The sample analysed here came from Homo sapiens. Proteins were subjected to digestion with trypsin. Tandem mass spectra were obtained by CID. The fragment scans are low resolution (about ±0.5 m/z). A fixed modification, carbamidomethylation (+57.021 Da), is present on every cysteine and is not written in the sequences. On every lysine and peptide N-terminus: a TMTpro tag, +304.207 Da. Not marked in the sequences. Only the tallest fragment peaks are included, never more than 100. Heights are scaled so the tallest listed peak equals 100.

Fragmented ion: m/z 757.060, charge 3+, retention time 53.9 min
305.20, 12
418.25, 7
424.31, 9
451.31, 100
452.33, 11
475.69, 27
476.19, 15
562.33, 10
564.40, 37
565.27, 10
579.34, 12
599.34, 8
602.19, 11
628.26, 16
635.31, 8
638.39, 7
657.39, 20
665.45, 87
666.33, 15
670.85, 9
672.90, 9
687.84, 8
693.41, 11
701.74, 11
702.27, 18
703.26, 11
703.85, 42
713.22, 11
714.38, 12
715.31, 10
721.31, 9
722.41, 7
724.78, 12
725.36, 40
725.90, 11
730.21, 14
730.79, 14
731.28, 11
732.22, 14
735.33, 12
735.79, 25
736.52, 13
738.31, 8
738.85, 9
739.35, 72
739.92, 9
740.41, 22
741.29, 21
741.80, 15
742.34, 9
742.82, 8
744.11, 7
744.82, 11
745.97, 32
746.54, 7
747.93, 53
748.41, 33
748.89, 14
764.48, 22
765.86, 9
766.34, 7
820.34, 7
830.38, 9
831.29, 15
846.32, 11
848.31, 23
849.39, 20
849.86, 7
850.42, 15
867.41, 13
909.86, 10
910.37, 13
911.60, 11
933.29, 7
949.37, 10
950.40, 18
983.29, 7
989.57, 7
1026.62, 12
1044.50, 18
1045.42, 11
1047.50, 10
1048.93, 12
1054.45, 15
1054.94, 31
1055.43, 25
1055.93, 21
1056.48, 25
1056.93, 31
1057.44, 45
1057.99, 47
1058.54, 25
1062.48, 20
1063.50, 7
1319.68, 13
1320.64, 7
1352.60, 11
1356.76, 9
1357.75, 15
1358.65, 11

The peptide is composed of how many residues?
Length: 13 residues.

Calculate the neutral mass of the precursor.
(m/z − 1.00728) × 3 = 2268.158 Da.

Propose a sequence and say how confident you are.
1. YRPNDFSAFQCQK (prob. 99%)

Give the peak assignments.
b4++ at 418.25; y1 at 451.31; y1 M+1 at 452.33; y2-NH3 at 562.33; y2 at 579.34; b8++ at 628.26; b3 or y3-H2O at 721.31; y3 at 739.35; b10++ or y10-H2O++ at 765.86; y4 at 867.41; b12++ at 909.86; b5 at 950.40; y8 at 1319.68; y8 M+1 at 1320.64

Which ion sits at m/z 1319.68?
What appears at m/z 1319.68 is y8, namely the last 8 residues (FSAFQCQK), charge 1+.